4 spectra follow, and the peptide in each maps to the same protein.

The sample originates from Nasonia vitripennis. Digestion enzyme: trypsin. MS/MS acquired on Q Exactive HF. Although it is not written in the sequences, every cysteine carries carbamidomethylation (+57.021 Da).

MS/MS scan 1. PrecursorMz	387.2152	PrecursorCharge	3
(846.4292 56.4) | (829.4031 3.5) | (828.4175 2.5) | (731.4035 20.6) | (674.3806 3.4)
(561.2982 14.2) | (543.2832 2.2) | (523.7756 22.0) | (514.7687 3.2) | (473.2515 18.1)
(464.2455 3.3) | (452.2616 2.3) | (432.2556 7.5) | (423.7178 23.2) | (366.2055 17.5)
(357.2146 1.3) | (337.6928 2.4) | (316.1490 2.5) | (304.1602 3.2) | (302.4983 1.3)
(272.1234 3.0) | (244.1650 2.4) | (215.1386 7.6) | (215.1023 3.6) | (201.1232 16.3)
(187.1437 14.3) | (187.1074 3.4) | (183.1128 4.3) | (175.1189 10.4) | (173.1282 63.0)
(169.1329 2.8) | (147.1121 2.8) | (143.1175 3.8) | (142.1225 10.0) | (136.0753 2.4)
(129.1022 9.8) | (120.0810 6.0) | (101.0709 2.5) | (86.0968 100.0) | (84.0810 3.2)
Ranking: {"ITVDGLEKER": "99%"}
Interpreted peaks:
y1 175.1189
y2 304.1602
y3 432.2556
y4 561.2982
y5 674.3806
y5^2+ 337.6928
y6 731.4035
y6^2+ 366.2055
y7 846.4292
y7^2+ 423.7178
y8^2+ 473.2515
y9^2+ 523.7756
b2 215.1386
y4-H2O 543.2832
y7-H2O 828.4175
y7-NH3 829.4031
y8-H2O^2+ 464.2455
y9-H2O^2+ 514.7687
a2 187.1437
int(TV-CO) 173.1282
int(TV-H2O) 183.1128
int(VD-CO) 187.1074
int(TV) 201.1232
int(VD) 215.1023
int(VDG) 272.1234
int(TVD) 316.1490
imm. K-NH3 84.0810
imm. L/I 86.0968

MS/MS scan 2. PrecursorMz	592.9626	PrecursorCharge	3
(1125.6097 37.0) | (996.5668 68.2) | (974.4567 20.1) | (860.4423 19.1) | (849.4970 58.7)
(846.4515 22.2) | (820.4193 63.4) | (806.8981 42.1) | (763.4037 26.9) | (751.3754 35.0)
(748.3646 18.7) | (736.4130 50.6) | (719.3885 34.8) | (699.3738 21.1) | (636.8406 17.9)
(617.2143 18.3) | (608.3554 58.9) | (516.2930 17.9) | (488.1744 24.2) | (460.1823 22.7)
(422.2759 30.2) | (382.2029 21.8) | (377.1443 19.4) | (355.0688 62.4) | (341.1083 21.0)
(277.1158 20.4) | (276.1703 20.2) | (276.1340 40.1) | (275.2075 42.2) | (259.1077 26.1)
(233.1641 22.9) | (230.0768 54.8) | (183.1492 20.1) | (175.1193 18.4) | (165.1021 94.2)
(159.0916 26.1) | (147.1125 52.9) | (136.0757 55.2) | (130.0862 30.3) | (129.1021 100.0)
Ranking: {"FQDNFEFLQWFKK": "99%"}
Interpreted peaks:
y1 147.1125
y2 275.2075
y3 422.2759
y4 608.3554
y5 736.4130
y6 849.4970
y7 996.5668
y8 1125.6097
y9^2+ 636.8406
y11^2+ 751.3754
b2 276.1340
y1-H2O 129.1021
y1-NH3 130.0862
y5-NH3 719.3885
b2-NH3 259.1077
b4-NH3 488.1744
int(DN) 230.0768
int(FK) 276.1703
int(FE) 277.1158
int(DNF) 377.1443
imm. W 159.0916

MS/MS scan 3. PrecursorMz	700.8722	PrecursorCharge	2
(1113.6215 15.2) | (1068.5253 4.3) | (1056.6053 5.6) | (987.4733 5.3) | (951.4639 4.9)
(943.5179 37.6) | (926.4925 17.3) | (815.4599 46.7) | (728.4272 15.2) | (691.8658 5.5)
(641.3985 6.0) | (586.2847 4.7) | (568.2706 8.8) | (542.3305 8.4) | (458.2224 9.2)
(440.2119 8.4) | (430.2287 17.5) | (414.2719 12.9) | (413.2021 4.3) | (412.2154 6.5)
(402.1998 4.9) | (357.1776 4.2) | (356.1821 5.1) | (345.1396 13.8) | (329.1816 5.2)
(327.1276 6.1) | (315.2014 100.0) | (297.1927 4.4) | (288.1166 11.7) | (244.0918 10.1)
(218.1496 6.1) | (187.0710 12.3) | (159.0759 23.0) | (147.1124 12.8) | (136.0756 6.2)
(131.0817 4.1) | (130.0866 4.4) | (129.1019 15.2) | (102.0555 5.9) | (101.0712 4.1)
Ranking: {"TGEGLQSSVQVPAK": "99%"}
Interpreted peaks:
y1 147.1124
y2 218.1496
y3 315.2014
y4 414.2719
y5 542.3305
y6 641.3985
y7 728.4272
y8 815.4599
y9 943.5179
y10 1056.6053
y11 1113.6215
b2 159.0759
b3 288.1166
b4 345.1396
b5 458.2224
b6 586.2847
b10 987.4733
y1-H2O 129.1019
y1-NH3 130.0866
y3-H2O 297.1927
y9-NH3 926.4925
b4-H2O 327.1276
b5-H2O 440.2119
b6-H2O 568.2706
b11-H2O 1068.5253
a2 131.0817
a5 430.2287
parent-H2O^2+ 691.8658
int(GE) 187.0710
int(GEG) 244.0918
int(LQS) 329.1816
int(GEGL) 357.1776
int(QSSV) 402.1998
imm. Q 101.0712
imm. E 102.0555

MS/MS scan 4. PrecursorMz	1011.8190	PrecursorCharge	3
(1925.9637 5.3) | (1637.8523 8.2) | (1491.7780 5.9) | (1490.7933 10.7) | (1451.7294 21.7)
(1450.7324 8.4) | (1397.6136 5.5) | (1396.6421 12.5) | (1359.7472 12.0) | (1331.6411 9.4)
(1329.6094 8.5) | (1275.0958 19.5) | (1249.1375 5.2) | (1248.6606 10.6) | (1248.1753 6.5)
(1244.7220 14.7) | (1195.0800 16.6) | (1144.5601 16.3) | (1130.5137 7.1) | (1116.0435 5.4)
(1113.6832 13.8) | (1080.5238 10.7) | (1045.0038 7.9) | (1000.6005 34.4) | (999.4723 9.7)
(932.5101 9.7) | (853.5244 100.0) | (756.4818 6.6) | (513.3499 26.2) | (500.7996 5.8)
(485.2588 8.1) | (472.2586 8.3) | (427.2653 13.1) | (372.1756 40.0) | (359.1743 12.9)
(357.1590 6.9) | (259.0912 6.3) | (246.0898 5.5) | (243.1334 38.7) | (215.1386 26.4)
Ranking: {"IEELCTGAAYCQFMDMLFPGSVPLKR": "99%"}
Interpreted peaks:
y4 513.3499
y7 756.4818
y8 853.5244
y8^2+ 427.2653
y9 1000.6005
y9^2+ 500.7996
y10 1113.6832
y11 1244.7220
y12 1359.7472
y13 1490.7933
y14 1637.8523
y16 1925.9637
y17^2+ 1045.0038
y18^2+ 1080.5238
y19^2+ 1116.0435
y20^2+ 1144.5601
y21^2+ 1195.0800
y22^2+ 1275.0958
y23^2+ 1331.6411
b2 243.1334
b3 372.1756
b4 485.2588
a2 215.1386
int(EE) 259.0912

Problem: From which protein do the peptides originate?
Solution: Microtubule-associated protein RP/EB family member 1 (100116194, A0A7M7HB47).

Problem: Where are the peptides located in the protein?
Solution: IEELCTGAAYCQFMDMLFPGSVPLKR (35-60), FQDNFEFLQWFKK (101-113), TGEGLQSSVQVPAK (164-177), ITVDGLEKER (219-228).

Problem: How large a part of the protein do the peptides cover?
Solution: 63 out of 284 residues (22%).